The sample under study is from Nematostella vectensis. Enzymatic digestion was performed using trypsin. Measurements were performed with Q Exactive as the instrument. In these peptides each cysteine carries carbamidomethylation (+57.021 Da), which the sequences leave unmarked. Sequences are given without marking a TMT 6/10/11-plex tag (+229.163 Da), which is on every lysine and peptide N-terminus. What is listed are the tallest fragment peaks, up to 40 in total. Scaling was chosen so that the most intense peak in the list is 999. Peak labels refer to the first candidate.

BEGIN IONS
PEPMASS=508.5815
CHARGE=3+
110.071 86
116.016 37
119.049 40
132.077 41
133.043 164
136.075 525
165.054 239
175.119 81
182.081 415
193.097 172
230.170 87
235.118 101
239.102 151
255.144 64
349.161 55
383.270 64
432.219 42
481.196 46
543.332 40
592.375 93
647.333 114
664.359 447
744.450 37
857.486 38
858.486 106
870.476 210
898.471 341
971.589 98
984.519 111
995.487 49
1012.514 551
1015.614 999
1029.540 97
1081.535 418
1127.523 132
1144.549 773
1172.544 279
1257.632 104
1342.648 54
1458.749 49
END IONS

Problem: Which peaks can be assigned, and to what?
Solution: 182.081 is y1, 239.102 is y2, 664.359 is b3, 898.471 is b5, 1012.514 is b6, 1172.544 is b7, 1342.648 is b9, 647.333 is b3-NH3, 995.487 is b6-NH3, 870.476 is a5, 984.519 is a6, 1144.549 is a7, 349.161 is internal-PHN, 110.071 is Imm-H, 133.043 is Imm-C(cam), 136.075 is Imm-Y, 230.170 is intact tag

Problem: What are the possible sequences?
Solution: YRDPHNCLGY
Assignment confidence: 0.99

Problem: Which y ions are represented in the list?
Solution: y1 and y2.

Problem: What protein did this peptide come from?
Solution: Chitin-binding type-2 domain-containing protein (NEMVEDRAFT_v1g180912, A7RQV4), residues 402 to 411.